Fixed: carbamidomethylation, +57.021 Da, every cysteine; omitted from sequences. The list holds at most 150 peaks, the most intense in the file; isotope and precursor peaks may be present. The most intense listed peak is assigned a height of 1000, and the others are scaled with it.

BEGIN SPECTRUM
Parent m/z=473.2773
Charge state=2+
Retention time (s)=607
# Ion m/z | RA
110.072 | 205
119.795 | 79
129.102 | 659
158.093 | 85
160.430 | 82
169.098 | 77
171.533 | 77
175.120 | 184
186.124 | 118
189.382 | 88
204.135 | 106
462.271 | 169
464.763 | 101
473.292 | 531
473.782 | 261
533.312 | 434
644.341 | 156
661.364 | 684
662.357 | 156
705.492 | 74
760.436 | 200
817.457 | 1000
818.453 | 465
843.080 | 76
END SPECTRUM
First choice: KGVQATVSR
Assignment confidence: 99%
PTMs: none
Elemental formula: C39H72N14O13
Precursor error: -0.3 ppm
Share of listed intensity explained: 61%
Cleavages seen: 6 of 8
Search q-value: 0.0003
Species: Homo sapiens
Precursor neutral mass: 944.540 Da
Order taken from the database: T6-S8
Fragment assignments:
158.09  y1-NH3
169.10  b2-NH3
175.12  y1
186.12  b2
462.27  y4
464.76  precursor-NH3++
533.31  y5
644.34  y6-NH3
661.36  y6
760.44  y7
817.46  y8
818.45  y8 iso1

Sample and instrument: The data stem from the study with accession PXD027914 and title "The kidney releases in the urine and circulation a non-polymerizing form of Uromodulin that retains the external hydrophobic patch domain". Organism: Homo sapiens. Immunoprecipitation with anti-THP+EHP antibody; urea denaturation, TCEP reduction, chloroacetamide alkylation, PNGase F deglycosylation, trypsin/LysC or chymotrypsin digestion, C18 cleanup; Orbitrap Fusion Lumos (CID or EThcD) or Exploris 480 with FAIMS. The sample: material: urine; method: Orbitrap Exploris 480, FAIMS 3 compensation voltages, 180 min gradient. The digestion used trypsin. Precursor fragmentation: HCD.